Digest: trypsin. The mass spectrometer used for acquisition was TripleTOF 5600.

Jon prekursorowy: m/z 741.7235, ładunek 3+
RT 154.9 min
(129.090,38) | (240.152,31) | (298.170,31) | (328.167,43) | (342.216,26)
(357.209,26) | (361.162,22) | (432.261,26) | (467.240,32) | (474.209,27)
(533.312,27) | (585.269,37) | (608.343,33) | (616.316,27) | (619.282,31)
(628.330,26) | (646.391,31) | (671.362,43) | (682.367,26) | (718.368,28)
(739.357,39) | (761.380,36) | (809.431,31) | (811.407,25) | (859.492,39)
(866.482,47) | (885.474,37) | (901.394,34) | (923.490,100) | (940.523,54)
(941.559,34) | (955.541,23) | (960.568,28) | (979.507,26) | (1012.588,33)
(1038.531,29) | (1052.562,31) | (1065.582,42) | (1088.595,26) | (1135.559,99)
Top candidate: LFDKELITQPDGGYLTSLGR
Match probability: 90%
Alternative assignments: none found
PTMs: none
Chemical formula: C100H159N25O32
Monoisotopic mass: 2222.1583 Da
Error: -4.3 ppm
Matched intensity: 30%
Bond coverage: 8 of 19
Annotation:
- y4, 432.26
- y5, 533.31
- y6, 646.39
- b7, 859.49
- y8, 866.48
- y9, 923.49
- y10, 1038.53
- b9, 1088.60
- y11, 1135.56